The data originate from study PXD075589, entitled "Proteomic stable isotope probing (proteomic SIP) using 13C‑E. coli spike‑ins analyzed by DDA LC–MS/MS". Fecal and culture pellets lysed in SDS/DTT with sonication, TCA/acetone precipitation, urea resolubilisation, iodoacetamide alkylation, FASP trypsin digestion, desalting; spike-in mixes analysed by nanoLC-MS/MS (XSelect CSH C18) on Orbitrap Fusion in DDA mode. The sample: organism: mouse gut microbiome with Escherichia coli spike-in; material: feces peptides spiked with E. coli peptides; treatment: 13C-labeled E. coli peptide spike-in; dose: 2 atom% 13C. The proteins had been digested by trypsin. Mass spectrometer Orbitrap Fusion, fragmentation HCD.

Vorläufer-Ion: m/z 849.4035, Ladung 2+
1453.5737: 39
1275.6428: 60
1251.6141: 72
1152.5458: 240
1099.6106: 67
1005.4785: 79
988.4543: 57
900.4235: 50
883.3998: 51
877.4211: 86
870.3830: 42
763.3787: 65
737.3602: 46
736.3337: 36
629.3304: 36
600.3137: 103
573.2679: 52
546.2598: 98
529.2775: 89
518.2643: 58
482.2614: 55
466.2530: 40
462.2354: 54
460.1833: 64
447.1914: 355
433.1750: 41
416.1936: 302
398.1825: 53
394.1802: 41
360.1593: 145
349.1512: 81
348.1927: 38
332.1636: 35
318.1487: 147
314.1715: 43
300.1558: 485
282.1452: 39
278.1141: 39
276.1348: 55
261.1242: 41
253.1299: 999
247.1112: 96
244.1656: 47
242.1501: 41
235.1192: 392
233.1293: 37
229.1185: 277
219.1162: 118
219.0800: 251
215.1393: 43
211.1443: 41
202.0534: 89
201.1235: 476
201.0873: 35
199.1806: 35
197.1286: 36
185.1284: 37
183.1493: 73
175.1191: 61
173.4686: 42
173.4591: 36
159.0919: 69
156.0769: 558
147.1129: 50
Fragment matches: 156.0769 -> y1+ +H, 253.1299 -> y2+ +P, 416.1936 -> y3+ +Y, 529.2775 -> y4+ +L, 600.3137 -> y5+ +A, 763.3787 -> y6+ +Y, 877.4211 -> y7+ +N, 1005.4785 -> y8+ +Q, 1152.5458 -> y9+ +F, 1251.6141 -> y10+ +V, 229.1185 -> b2+ +DI, 300.1558 -> b3+ +A, 447.1914 -> b4+ +M(ox), 546.2598 -> b5+ +V, 235.1192 -> y2-H2O+, 398.1825 -> y3-H2O+, 988.4543 -> y8-NH3+, 282.1452 -> b3-H2O+, 482.2614 -> b5-CH4SO+, 629.3304 -> b6-CH4SO+, 201.1235 -> a2+, 518.2643 -> a5+, 185.1284 -> internal IA, 219.0800 -> internal AM(ox), 219.1162 -> internal M(ox)V-CO, 233.1293 -> internal YP-CO, 247.1112 -> internal M(ox)V, 261.1242 -> internal YP, 276.1348 -> internal FQ, 278.1141 -> internal NY, 318.1487 -> internal AM(ox)V, 332.1636 -> internal IAM(ox), 348.1927 -> internal YAL, 349.1512 -> internal NYA, 394.1802 -> internal M(ox)VF, 462.2354 -> internal NYAL
Proposed peptide: DIAM(ox)VFQNYALYPH (prob. 99%)
Monoisotopic mass: 1696.7919 Da
Mass error: +0.3 ppm
Matched intensity: 80%
Bonds covered: 12 of 13
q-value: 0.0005
Peptide ends: one end was not made by the enzyme
Residues the ladder does not order: D1-I2